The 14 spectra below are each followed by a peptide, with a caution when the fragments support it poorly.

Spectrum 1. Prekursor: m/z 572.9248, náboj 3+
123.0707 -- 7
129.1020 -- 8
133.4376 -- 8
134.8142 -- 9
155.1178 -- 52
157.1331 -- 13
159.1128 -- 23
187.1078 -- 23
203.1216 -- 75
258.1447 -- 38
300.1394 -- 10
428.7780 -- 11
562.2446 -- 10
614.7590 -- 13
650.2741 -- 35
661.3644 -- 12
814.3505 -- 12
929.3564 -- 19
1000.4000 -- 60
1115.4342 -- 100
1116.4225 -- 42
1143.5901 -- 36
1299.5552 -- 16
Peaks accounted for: no ion series assigned
ID: no confident match

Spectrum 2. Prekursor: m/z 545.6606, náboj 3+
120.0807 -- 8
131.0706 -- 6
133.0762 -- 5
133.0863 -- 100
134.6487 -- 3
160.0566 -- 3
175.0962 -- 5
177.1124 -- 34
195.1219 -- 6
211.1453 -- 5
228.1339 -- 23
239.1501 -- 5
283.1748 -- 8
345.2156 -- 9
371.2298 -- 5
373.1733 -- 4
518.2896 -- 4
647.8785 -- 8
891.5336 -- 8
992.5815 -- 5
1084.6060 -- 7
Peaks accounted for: 371.2298: y6^2+, 647.8785: y10^2+, 228.1339: b2, 120.0807: immonium F
ID: (ac)-GKIIHRFVLPWAR
How sure: 0.50
Close rivals: none

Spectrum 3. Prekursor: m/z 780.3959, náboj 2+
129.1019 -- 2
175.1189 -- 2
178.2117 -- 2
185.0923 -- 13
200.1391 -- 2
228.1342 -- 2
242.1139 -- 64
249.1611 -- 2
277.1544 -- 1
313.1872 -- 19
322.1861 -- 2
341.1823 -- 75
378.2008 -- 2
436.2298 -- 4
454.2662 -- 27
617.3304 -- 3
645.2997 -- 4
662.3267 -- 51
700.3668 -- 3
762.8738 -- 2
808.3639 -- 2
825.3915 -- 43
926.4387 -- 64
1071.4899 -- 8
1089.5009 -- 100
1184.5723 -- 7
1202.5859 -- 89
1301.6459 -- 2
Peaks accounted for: no ion series assigned
ID: no reliable match

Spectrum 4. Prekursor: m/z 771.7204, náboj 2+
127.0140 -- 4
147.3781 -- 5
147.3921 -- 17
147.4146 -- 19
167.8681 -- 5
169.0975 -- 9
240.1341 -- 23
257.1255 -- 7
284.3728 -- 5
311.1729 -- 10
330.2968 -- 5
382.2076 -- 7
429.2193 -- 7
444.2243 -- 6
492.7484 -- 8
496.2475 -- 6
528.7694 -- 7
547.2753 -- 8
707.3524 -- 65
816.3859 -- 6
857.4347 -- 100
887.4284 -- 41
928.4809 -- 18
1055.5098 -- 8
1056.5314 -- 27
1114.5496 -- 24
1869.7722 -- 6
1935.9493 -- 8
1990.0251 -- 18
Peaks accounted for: no ion series assigned
ID: no reliable match

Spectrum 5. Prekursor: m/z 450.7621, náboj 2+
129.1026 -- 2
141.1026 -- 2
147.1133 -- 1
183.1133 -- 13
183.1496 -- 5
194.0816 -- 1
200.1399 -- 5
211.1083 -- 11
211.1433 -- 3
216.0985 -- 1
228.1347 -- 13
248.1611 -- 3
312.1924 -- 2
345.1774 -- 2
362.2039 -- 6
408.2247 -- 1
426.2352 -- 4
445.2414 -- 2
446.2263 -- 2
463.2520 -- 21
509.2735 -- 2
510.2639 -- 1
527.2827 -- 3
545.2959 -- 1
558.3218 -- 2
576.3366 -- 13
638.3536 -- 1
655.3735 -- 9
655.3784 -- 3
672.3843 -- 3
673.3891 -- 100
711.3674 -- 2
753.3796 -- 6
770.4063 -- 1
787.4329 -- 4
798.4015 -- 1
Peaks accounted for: 147.1133: y1, 248.1611: y2, 362.2039: y3, 463.2520: y4, 576.3366: y5, 673.3891: y6, 787.4329: y7, 228.1347: b2, 129.1026: y1-H2O, 345.1774: y3-NH3, 445.2414: y4-H2O, 446.2263: y4-NH3, 558.3218: y5-H2O, 655.3784: y6-H2O, 770.4063: y7-NH3, 211.1083: b2-NH3, 200.1399: a2, 183.1496: int. PL-CO, 211.1433: int. PL, 216.0985: int. TN, 312.1924: int. PLT, 426.2352: int. NPLT, 527.2827: int. PLTNT
ID: LNPLTNTK
How sure: 0.99
Close rivals: none
Cleavages seen: 7 of 7

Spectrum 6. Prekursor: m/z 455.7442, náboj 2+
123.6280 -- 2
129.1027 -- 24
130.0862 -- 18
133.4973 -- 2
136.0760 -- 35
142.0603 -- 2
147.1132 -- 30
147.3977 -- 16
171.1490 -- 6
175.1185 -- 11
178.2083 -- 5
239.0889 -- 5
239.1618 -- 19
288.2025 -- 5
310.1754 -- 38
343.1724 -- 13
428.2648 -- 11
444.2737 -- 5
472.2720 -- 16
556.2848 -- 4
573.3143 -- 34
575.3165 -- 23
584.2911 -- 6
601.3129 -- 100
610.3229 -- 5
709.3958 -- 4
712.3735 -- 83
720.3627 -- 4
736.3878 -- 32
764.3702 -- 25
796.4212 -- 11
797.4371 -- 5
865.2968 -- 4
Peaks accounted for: no ion series assigned
ID: unknown

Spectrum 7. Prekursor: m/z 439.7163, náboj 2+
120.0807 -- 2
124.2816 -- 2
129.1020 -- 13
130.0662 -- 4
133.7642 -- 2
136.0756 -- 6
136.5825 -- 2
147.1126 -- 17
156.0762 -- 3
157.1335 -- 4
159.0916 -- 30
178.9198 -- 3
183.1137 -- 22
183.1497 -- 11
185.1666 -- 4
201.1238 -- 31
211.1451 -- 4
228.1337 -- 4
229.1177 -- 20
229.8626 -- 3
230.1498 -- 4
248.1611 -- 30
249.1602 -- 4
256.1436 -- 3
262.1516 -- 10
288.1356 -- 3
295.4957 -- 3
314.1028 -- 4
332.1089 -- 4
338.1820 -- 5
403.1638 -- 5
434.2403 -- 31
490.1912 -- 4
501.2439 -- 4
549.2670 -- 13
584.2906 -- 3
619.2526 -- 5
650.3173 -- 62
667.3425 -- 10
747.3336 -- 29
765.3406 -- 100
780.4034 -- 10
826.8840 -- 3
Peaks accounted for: 147.1126: y1, 248.1611: y2, 434.2403: y3, 549.2670: y4, 650.3173: y5, 765.3406: y6, 229.1177: b2, 129.1020: y1-H2O, 230.1498: y2-H2O, 747.3336: y6-H2O, 201.1238: a2, 288.1356: int. WT, 332.1089: int. DTD, 403.1638: int. TDW, 159.0916: immonium W
ID: LDTDWTK
How sure: 0.98
Close rivals: none
Cleavages seen: 6 of 6

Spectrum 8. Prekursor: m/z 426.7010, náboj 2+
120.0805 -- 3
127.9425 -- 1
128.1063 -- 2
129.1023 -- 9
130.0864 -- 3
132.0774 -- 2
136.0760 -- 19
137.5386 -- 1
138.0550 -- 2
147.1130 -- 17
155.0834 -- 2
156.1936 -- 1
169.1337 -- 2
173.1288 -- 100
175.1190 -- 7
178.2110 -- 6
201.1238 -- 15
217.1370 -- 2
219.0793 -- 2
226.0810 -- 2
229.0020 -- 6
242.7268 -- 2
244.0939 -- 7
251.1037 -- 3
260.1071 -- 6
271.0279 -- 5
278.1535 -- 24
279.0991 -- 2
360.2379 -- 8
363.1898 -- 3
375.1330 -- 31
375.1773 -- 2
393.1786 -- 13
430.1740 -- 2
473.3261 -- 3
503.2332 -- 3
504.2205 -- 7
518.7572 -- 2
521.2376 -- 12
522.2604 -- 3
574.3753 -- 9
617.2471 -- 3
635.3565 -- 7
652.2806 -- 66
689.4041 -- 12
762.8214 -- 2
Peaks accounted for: 147.1130: y1, 278.1535: y2, 393.1786: y3, 521.2376: y4, 652.2806: y5, 201.1238: b2, 129.1023: y1-H2O, 130.0864: y1-NH3, 503.2332: y4-H2O, 173.1288: a2, 244.0939: int. QD, 260.1071: int. MQ, 375.1330: int. MQD
ID: SLMQDMK
How sure: 0.90
Close rivals: none
Cleavages seen: 5 of 6

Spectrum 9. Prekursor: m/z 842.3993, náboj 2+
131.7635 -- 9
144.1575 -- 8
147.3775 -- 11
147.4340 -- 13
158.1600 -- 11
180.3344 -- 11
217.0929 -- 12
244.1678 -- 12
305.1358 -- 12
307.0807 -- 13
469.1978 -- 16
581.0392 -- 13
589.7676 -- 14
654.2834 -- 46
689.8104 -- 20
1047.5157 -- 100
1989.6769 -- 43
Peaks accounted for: no ion series assigned
ID: unassigned

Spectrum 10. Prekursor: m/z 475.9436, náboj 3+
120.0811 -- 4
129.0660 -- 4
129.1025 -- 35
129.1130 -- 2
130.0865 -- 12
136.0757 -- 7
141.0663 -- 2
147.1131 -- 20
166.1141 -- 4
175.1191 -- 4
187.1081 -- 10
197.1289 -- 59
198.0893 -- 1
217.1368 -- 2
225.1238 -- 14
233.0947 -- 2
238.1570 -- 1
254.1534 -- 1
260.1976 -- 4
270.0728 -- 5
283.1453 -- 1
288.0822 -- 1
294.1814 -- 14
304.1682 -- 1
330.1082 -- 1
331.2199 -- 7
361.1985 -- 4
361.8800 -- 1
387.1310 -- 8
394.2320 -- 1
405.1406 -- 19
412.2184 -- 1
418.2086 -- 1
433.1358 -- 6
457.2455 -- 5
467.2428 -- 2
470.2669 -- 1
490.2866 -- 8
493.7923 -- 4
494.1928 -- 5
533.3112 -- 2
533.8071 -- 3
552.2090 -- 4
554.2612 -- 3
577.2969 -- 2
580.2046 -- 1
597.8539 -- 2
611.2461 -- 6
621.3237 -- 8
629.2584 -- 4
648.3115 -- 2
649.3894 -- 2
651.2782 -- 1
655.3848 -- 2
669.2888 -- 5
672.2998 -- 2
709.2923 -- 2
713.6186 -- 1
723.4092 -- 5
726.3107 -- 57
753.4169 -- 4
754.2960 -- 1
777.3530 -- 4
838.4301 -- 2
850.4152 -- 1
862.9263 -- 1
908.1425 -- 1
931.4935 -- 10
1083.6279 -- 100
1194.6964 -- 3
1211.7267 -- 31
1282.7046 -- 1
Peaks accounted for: 175.1191: y1, 331.2199: y2, 166.1141: y2^2+, 493.7923: y8^2+, 1083.6279: y9, 361.8800: y9^3+, 1211.7267: y10, 655.3848: y5-NH3, 533.3112: y9-H2O^2+, 533.8071: y9-NH3^2+, 1194.6964: y10-NH3, 597.8539: y10-NH3^2+, 187.1081: a2, 470.2669: precursor-NH3^3+, 412.2184: int. PSNI, 129.1130: immonium R
ID: DVKPSNILLDRR
How sure: 0.60
Close rivals: none

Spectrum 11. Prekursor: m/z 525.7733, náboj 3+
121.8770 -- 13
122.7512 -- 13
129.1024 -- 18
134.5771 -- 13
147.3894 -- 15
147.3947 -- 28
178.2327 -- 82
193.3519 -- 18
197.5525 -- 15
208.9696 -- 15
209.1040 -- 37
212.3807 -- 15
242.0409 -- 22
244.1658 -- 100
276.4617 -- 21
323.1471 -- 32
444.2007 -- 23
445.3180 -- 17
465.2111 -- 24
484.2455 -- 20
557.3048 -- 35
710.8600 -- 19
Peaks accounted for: no ion series assigned
ID: unknown

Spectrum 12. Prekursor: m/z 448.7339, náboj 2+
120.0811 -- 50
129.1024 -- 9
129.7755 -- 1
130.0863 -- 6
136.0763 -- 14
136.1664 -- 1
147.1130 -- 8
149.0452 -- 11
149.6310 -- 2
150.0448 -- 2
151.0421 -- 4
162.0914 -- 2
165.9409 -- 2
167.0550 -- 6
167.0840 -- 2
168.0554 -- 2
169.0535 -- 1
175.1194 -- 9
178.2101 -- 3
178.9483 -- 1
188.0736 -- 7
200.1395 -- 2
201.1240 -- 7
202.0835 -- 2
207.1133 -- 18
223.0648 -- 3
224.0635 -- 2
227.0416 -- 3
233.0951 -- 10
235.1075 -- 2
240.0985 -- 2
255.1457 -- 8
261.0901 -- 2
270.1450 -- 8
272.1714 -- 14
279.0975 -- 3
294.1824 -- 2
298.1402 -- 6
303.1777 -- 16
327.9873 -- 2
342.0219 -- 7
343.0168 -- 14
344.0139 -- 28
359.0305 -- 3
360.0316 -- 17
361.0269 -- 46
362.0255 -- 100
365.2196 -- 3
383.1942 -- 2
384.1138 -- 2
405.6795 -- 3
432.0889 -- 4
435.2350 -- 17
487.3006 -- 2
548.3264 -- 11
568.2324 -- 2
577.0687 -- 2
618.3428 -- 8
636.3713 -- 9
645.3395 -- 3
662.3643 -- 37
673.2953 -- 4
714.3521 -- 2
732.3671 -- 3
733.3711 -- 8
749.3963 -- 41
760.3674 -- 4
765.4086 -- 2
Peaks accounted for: 175.1194: y1, 272.1714: y2, 435.2350: y3, 548.3264: y4, 662.3643: y5, 749.3963: y6, 235.1075: b2, 255.1457: y2-NH3, 645.3395: y5-NH3, 732.3671: y6-NH3, 207.1133: a2, 120.0811: immonium F, 136.0763: immonium Y
ID: FSNLYPR
How sure: 0.95
Close rivals: none
Cleavages seen: 6 of 6

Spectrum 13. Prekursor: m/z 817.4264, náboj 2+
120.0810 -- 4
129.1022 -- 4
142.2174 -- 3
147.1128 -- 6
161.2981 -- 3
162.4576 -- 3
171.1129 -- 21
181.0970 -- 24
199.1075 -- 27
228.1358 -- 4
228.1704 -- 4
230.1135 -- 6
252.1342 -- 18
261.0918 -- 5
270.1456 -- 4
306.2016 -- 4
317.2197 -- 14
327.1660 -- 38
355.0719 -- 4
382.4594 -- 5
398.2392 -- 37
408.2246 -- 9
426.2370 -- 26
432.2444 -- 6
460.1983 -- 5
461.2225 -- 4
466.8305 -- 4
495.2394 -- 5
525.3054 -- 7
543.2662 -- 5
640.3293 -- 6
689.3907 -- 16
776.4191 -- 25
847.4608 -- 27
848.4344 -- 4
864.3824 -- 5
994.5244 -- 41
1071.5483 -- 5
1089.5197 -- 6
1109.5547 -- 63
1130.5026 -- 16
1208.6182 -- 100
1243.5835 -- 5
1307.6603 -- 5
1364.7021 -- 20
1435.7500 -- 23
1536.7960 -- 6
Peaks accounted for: no ion series assigned
ID: no confident match

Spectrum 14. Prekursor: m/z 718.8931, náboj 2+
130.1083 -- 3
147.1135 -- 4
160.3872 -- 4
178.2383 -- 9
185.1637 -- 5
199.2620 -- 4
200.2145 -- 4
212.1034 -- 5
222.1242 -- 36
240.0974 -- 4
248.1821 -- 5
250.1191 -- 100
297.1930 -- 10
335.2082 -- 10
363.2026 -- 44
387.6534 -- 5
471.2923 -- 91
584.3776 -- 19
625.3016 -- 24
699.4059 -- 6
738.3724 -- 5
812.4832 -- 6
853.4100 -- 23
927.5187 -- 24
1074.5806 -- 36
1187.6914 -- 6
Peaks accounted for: no ion series assigned
ID: no reliable match

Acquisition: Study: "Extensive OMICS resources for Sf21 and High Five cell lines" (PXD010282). The study's record names Spodoptera frugiperda and Trichoplusia ni. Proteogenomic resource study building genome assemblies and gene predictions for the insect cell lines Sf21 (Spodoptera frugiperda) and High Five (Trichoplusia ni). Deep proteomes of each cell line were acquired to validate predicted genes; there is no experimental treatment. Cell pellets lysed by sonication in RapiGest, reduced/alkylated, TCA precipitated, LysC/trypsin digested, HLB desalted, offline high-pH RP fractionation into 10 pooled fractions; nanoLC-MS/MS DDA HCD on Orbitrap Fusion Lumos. Digest: trypsin. These are deconvoluted peaks, so an ion of higher charge, the precursor included, can appear at its 1+ m/z.